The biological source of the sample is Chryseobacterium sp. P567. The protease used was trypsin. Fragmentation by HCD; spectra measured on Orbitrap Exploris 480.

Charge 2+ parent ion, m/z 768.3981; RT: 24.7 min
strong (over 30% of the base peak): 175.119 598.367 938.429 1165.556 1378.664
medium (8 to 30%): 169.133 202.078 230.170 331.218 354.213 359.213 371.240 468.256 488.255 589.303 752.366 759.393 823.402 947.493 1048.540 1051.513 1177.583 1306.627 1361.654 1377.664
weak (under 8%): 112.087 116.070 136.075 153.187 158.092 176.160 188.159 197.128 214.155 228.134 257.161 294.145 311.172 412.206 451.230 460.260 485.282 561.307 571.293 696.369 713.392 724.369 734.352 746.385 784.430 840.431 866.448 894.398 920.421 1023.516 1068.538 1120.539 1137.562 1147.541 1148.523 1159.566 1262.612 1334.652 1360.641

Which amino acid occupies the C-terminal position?
R = arginine.

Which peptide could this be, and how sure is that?
(+229.16)-EETYADINPVR - 0.99

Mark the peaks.
- 175.119: y1 +R
- 371.240: y3 +PV
- 485.282: y4 +N
- 598.367: y5 +I
- 713.392: y6 +D
- 784.430: y7 +A
- 947.493: y8 +Y
- 1048.540: y9 +T
- 1177.583: y10 +E
- 359.213: b1 +(+229.16)-E
- 488.255: b2 +E
- 589.303: b3 +T
- 752.366: b4 +Y
- 823.402: b5 +A
- 938.429: b6 +D
- 1051.513: b7 +I
- 1165.556: b8 +N
- 1262.612: b9 +P
- 158.092: y1-17
- 257.161: y2-17
- 354.213: y3-17
- 468.256: y4-17
- 696.369: y6-17
- 1159.566: y10-18
- 571.293: b3-18
- 734.352: b4-18
- 920.421: b6-18
- 1147.541: b8-18
- 1148.523: b8-17
- 331.218: a1
- 460.260: a2
- 561.307: a3
- 724.369: a4
- 1023.516: a7
- 1137.562: a8
- 759.393: precursor-18^2+
- 169.133: internal PV-28
- 197.128: internal PV
- 228.134: internal IN
- 311.172: internal NPV
- 112.087: immonium R-17
- 136.075: immonium Y
- 230.170: whole tag

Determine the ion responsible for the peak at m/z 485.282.
That peak, m/z 485.282, is y4: the last 4 residues (NPVR), charge 1+.

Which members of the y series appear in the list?
y1, y3, y4, y5, y6, y7, y8, y9 and y10.